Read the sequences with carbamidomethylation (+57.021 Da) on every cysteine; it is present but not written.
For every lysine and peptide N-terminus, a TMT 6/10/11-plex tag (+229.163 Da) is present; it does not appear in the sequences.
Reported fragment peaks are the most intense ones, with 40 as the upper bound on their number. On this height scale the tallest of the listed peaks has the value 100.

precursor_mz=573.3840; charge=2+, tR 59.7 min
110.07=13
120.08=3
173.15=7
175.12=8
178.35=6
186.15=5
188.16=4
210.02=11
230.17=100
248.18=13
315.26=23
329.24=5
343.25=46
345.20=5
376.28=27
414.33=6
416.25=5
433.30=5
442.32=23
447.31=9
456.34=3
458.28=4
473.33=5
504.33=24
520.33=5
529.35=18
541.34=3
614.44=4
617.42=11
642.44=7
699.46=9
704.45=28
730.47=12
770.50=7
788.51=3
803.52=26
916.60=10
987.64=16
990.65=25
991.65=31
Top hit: LVSLGAK - 0.65 or IVSLGAK - 0.30
These differ only by I and L, which have the same mass.
Neutral mass: 1144.753 Da
Assignments (best match): whole tag (230.17) | a1 (315.26) | b1 (343.25) | y1 (376.28) | a2 (414.33) | b2 (442.32) | y2 (447.31) | y3 (504.33) | b3 (529.35) | a4 (614.44) | y4 (617.42) | b4 (642.44) | b5 (699.46) | y5 (704.45) | b6 (770.50) | y6 (803.52)

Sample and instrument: The study covers Homo sapiens and Mus musculus. Digested with trypsin. Spectra were recorded on LTQ Orbitrap using HCD fragmentation.